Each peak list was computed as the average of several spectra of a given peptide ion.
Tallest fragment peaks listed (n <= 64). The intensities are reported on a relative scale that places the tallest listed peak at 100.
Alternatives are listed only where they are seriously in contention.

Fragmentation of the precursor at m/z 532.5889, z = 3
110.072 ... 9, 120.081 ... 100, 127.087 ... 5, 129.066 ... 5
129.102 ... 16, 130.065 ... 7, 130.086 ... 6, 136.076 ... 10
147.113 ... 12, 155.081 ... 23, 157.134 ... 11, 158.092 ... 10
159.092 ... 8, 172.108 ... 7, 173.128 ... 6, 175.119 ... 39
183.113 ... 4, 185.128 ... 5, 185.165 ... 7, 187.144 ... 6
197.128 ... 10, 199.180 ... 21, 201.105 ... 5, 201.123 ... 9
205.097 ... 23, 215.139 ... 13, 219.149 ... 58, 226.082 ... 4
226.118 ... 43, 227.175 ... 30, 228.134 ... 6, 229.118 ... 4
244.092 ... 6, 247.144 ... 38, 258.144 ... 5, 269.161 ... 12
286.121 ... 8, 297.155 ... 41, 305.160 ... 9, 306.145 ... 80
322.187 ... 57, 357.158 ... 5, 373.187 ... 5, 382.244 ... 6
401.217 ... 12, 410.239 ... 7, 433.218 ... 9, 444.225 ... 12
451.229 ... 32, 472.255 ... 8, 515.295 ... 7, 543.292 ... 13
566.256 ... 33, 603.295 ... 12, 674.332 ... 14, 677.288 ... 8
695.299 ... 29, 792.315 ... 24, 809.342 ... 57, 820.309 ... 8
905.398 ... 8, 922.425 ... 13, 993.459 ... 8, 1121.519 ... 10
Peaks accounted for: {"175.119": "y1", "322.187": "y2", "451.229": "y3", "226.118": "y3++", "566.256": "y4", "695.299": "y5", "809.342": "y6", "922.425": "y7", "993.459": "y8", "1121.519": "y10", "247.144": "b2", "603.295": "b6", "674.332": "b7", "158.092": "y1-NH3", "305.160": "y2-NH3", "433.218": "y3-H2O", "677.288": "y5-H2O", "792.315": "y6-NH3", "905.398": "y7-NH3", "219.149": "a2", "127.087": "internal-PG-CO", "129.066": "internal-GA", "155.081": "internal-PG", "157.134": "internal-AL-CO", "185.128": "internal-AL", "226.082": "internal-NE-H2O", "228.134": "internal-LN", "244.092": "internal-NE", "286.121": "internal-MPG", "297.155": "internal-PGAA", "357.158": "internal-MPGA", "410.239": "internal-PGAAL", "120.081": "immonium F"}
Top hit: FVMPGAALNEDEFR (confidence 0.99)
Mods: none; Explained intensity: 66%; Protein match: ATP-dependent 6-phosphofructokinase isozyme 2 (pfkB, P06999); Protein positions: 106-119; Organism: Escherichia coli; Order not shown by the fragments: F1-V2, M3-P4, G5-A6

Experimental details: The biological source of the sample is Escherichia coli. Note that fragmentation was by HCD.